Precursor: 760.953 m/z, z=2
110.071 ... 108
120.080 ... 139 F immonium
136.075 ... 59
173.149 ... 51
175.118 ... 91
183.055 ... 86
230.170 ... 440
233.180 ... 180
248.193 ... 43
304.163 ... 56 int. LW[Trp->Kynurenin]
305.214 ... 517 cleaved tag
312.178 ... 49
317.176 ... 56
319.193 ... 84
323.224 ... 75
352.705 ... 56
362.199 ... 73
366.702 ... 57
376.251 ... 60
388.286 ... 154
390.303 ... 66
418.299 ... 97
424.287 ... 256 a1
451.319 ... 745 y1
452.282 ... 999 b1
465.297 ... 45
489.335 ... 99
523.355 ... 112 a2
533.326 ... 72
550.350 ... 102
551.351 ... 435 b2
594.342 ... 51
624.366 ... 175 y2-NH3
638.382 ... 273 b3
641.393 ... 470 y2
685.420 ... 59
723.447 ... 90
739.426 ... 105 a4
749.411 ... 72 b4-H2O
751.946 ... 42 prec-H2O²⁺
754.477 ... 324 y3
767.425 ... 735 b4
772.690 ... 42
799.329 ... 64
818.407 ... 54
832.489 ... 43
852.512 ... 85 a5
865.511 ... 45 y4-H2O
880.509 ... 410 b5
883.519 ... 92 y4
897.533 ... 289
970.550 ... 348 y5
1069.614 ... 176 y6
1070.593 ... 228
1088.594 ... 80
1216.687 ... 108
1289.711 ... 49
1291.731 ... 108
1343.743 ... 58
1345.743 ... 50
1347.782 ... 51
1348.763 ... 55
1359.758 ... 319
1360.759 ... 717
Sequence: [TMTpro]-FVSELW[Trp->Kynurenin]K[TMTpro] (fairly confident)
Modifications: a TMTpro tag on the N-terminus, oxidation to kynurenine on W6 and a TMTpro tag on K7
Molecular formula: C60[13C]14H115N11[15N]4O18
Explained intensity: 58%
Bonds covered: 6 of 6
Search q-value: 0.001
Source protein: Myosin-9 (Myh9, Q8VDD5)
Protein's organism: Mus musculus
Order not shown by the fragments: none

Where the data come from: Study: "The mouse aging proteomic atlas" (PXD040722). Source species: Mus musculus. The sample: strain: C57BL/6J; genotype: wild type; mixed in run: ages 6, 15, 24 and 30 months. The protease used was trypsin. Mass spectrometer: Orbitrap Fusion Lumos.